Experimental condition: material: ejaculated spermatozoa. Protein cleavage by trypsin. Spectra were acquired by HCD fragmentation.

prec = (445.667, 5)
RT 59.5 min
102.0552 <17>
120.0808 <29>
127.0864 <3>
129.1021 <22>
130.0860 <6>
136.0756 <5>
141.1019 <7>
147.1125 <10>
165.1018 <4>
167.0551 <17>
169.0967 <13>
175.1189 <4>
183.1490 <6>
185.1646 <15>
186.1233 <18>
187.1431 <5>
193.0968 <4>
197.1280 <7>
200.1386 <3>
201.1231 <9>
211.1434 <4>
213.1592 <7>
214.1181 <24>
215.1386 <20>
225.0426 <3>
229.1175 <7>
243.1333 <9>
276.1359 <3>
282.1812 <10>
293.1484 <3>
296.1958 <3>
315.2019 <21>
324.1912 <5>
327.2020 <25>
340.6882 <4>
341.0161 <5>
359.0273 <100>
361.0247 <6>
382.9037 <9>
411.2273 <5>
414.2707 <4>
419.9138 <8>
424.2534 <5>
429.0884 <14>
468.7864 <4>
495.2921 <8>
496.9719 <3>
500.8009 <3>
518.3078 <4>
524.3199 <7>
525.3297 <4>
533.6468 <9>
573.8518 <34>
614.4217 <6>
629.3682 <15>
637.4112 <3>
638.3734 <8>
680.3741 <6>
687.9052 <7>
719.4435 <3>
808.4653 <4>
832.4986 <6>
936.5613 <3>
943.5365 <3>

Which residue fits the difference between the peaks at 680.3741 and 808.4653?
They sit 128.0912 apart, and that matches lysine (K) (residue mass 128.0950).

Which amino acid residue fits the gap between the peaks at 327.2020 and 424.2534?
The gap equals 97.0514 and corresponds to proline (P), which has a residue mass of 97.0528.

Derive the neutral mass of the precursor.
Evaluating 5 × (m/z − 1.00728) gives 2223.299 Da.

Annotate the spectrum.
147.11: y1; 315.20: y3; 414.27: y4; 680.37: y6; 340.69: y6(2+); 808.47: y7; 936.56: y8; 468.79: y8(2+); 525.33: y9(2+); 573.85: y10(2+); 382.90: y10(3+); 638.37: y11(2+); 687.91: y12(2+); 214.12: b2; 327.20: b3; 424.25: b4; 495.29: b5; 129.10: y1-H2O; 130.09: y1-NH3; 200.14: y2-H2O; 201.12: y2-NH3; 629.37: y11-H2O(2+); 832.50: b8-H2O; 186.12: a2; 282.18: int. IPA; 102.06: immonium E

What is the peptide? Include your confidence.
NVIPALELVEPIKKHEVPAK (99%)

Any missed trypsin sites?
2 skipped, after K13 and K14.

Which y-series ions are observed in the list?
y1, y3, y4, y6, y7, y8, y9, y10, y11 and y12.